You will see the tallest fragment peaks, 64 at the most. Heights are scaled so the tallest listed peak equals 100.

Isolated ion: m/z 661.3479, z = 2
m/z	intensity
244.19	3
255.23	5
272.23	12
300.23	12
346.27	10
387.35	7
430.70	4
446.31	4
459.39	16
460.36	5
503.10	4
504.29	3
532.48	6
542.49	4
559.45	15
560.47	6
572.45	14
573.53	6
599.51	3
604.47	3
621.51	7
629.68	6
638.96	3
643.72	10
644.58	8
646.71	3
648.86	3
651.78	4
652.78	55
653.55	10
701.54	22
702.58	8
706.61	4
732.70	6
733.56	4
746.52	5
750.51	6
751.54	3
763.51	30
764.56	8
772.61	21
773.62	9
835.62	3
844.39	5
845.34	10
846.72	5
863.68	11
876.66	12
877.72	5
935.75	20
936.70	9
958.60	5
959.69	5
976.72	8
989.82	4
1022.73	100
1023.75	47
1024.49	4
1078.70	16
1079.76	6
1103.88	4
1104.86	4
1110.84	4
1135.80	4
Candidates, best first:
1. M(ox)ANLLGFSLDPK 0.98
Modifications: oxidation on M1
Chemical formula: C59H96N14O18S
Error: +4.9 ppm
Explained intensity: 24%
Bond coverage: 5 of 11
Stretches of unproven order: M1-A2, L5-G6, F7-D10, P11-K12
Marked peaks: y2 (244.19), b4 (446.31), y5 or b5 (559.45), b6-NH3 (599.51), p-H2O^2 (652.78), y6 (706.61), y7 or b7 (763.51), y8 (876.66), y8 iso1 (877.72), y9 (989.82), b10 (1078.70), b10 iso1 (1079.76), y10 (1103.88)

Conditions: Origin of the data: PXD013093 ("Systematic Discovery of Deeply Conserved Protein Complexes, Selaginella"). Species of origin: Selaginella moellendorffii. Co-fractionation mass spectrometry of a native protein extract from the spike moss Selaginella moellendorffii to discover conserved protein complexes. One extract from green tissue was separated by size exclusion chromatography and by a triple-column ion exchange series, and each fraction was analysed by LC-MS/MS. Experimental condition: run type: fraction series; material: green tissue; extract: native protein extract, size exclusion chromatography; fraction: SEC fraction 05. Proteolysis was carried out with trypsin. Instrument: Orbitrap Fusion Lumos. Fragments were measured at unit resolution, so match them within 0.5 m/z.